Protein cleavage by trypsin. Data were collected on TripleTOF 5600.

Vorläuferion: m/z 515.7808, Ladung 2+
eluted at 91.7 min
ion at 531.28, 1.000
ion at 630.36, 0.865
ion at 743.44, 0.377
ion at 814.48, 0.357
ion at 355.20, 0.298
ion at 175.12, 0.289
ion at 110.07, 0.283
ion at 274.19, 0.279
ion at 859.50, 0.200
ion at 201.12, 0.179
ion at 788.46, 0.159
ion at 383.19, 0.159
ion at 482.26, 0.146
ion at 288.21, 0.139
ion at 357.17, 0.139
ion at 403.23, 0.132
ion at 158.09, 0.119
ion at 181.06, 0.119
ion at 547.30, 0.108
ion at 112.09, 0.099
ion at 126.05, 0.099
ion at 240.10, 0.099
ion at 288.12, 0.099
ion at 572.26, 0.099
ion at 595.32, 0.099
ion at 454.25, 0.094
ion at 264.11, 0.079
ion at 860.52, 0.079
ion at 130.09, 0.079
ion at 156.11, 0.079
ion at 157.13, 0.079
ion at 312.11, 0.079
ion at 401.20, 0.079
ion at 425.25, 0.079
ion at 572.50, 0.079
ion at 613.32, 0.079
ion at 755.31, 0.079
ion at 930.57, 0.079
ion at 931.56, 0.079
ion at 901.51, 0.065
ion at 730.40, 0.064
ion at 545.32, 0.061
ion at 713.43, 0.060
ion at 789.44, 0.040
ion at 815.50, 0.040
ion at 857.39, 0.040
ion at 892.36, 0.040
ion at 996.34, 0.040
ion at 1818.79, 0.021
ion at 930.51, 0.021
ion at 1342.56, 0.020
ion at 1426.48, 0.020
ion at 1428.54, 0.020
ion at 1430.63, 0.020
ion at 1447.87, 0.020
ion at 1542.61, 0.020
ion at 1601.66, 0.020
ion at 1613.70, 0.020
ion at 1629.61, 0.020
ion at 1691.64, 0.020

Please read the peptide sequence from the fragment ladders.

The precursor has m/z 515.7808 and charge 2+, which gives a neutral mass of 1029.547 Da.

y fragments, read from the C-terminus, starting with one water and one proton (19.018):
y1 175.12: +156.10 = R
y2 274.19: +99.07 = V
y3 403.23: +129.04 = E
y4 531.28: +128.05 = Q
y5 630.36: +99.08 = V
y6 743.44: +113.08 = L/I
y7 814.48: +71.04 = A
y8 901.51: +87.03 = S
From the last y ion to the intact peptide (MH+): 129.04 = E

b series, N-terminal residue first, counted from a proton (1.007):
b(n) 288.12: +287.11 = a gap that may be T + W (this step gives no order)
b(n) 401.20: +113.08 = L/I

The spectrum is assigned to ESALVQEVR, calculated mass 1029.545 Da. Telling L from I takes more than these masses.

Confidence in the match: 0.99
Peaks accounted for: 175.12 = y1, 274.19 = y2, 403.23 = y3, 531.28 = y4, 630.36 = y5, 743.44 = y6, 814.48 = y7, 901.51 = y8, 288.12 = b3, 401.20 = b4, 158.09 = y1-NH3, 383.19 = b4-H2O, 482.26 = b5-H2O, 357.17 = int(VQE), 112.09 = immonium R-NH3